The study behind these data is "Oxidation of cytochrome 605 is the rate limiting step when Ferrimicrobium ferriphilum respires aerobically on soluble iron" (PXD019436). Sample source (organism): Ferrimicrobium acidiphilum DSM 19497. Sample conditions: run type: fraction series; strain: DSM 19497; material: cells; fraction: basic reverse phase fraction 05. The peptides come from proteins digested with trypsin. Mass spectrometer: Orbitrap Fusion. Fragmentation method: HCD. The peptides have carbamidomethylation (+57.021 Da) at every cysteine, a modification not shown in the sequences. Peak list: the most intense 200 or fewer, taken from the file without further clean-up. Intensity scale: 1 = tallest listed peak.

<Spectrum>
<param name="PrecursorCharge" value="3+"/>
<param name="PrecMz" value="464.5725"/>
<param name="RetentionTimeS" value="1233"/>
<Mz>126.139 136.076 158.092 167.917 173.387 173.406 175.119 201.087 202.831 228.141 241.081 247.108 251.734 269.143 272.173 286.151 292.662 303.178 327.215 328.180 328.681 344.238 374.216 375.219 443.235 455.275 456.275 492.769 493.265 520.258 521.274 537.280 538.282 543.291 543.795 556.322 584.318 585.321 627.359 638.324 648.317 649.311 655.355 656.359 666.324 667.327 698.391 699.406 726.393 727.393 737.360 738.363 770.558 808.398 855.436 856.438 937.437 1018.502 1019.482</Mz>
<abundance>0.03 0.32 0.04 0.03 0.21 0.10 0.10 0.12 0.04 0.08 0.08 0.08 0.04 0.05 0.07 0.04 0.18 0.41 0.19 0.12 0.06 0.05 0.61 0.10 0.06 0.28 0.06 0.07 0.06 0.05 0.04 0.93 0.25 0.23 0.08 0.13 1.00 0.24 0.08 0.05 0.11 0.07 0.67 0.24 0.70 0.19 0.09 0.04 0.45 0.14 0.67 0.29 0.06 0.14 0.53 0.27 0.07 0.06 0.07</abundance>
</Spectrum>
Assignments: 175.119: y1; 303.178: y3; 374.216: y4; 537.280: y5; 269.143: y5^2+; 666.324: y6; 737.360: y7; 808.398: y8; 937.437: y9; 327.215: b3; 455.275: b4; 228.141: b4^2+; 584.318: b5; 292.662: b5^2+; 655.355: b6; 328.180: b6^2+; 726.393: b7; 855.436: b8; 1018.502: b9; 158.092: y1-17; 286.151: y3-17; 520.258: y5-17; 648.317: y6-18; 638.324: b6-17; 556.322: a5; 627.359: a6; 201.087: EA internal; 136.076: Y immonium; 328.681: b6^2+ iso1; 375.219: y4 iso1; 456.275: b4 iso1; 538.282: y5 iso1; 585.321: b5 iso1; 656.359: b6 iso1; 667.327: y6 iso1; 727.393: b7 iso1; 738.363: y7 iso1; 856.438: b8 iso1
Call: RAVQEAAEYAGAR (0.99)
Formula: C58H94N20O20; Theoretical neutral mass: 1390.6953 Da; Mass error: +0.2 ppm; Matched intensity: 86%; Protein match: Cell shape-determining protein MreB (mreB1, A0A0D8FY42); Taxon: Ferrimicrobium acidiphilum